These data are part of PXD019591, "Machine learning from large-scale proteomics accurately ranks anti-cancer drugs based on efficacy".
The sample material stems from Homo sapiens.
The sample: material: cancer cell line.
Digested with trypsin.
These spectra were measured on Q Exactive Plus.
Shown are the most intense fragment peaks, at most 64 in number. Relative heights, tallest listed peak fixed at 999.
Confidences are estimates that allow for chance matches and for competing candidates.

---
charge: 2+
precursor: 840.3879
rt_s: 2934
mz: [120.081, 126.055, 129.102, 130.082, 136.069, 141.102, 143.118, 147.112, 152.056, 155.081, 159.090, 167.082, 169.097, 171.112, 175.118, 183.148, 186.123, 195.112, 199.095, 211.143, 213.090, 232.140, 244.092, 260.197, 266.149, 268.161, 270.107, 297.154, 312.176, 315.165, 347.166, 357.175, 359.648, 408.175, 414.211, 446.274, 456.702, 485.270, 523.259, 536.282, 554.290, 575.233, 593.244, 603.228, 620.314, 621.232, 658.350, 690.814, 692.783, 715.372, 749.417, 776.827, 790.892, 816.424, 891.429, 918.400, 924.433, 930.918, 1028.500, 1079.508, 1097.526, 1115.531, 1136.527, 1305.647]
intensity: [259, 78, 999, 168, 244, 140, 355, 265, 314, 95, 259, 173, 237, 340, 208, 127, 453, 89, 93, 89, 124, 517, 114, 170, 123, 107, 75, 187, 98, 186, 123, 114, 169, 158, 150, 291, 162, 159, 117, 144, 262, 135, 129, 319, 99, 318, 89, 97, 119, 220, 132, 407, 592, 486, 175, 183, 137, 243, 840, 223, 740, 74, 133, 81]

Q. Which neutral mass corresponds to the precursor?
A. 1678.761 Da, obtained as 2 × (m/z − 1.00728).

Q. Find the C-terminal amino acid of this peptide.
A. It is lysine (K).

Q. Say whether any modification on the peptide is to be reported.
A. Yes; phosphorylation on S6.

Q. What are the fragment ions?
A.
mz,ion
147.112,y1 +K
260.197,y2 +L
446.274,y3 +W
658.350,y5 +PD
715.372,y6 +G
816.424,y7 +T
1028.500,y9 +PD
690.814,y12^2 +GKS[+79.9663]
171.112,b2 +GL
357.175,b4 +EG
485.270,b5 +K
129.102,y1-H2O
1097.526,y10-H3PO4
554.290,b6-H3PO4
924.433,b10-H3PO4
1136.527,b12-H3PO4
143.118,a2
270.107,internal GPD
297.154,internal EGK-H2O
315.165,internal EGK
159.090,imm W

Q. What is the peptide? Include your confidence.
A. GLEGKS[+79.9663]PDTGPDWLK
Posterior probability: 0.99

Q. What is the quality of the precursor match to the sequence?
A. Expected m/z 840.3875; deviation +0.5 ppm.

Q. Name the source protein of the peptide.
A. Histone-lysine N-methyltransferase 2D (KMT2D, O14686), residues 4844 to 4858.

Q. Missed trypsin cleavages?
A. The count is 1, after K5.